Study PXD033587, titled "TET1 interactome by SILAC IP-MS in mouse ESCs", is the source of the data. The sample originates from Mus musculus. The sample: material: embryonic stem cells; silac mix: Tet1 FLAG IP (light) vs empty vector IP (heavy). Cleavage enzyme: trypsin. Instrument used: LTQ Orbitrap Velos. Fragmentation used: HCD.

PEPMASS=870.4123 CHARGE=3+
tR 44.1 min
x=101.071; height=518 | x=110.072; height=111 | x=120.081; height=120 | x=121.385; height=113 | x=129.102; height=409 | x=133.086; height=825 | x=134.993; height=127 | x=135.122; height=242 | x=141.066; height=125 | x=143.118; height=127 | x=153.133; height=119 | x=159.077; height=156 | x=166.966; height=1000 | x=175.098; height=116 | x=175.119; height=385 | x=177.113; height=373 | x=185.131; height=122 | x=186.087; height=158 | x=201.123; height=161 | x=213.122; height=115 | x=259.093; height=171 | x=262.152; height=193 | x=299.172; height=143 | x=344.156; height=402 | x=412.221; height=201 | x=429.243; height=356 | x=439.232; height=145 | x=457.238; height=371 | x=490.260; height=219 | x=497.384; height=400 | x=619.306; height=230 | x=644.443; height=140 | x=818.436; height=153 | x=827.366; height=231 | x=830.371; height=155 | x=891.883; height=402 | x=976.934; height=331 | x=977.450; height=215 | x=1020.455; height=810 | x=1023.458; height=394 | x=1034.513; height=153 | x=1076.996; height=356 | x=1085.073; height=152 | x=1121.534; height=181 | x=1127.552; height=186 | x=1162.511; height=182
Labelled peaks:
y1 +R	175.119
y2 +S	262.152
y4 +EV	490.260
y5 +E	619.306
y7 +AK	818.436
y9 +SE	1034.513
y10 +S	1121.534
y15++	827.366
y16++ +E	891.883
y18++ +AV	976.934
y19++ +S	1020.455
y20++ +I	1076.996
b2 +AS	159.077
b4 +QG	344.156
b5 +L	457.238
b2-H2O	141.066
b5-H2O	439.232
a5	429.243
int. QGL	299.172
immonium Q	101.071
Top hit: ASQGLISAVENSESDSSEAKEEVSR
How sure: 99%
Mods: none
Elemental formula: C104H173N31O47
Theoretical neutral mass: 2608.2100 Da
Share of listed intensity explained: 48%
Bonds covered: 14 of 24
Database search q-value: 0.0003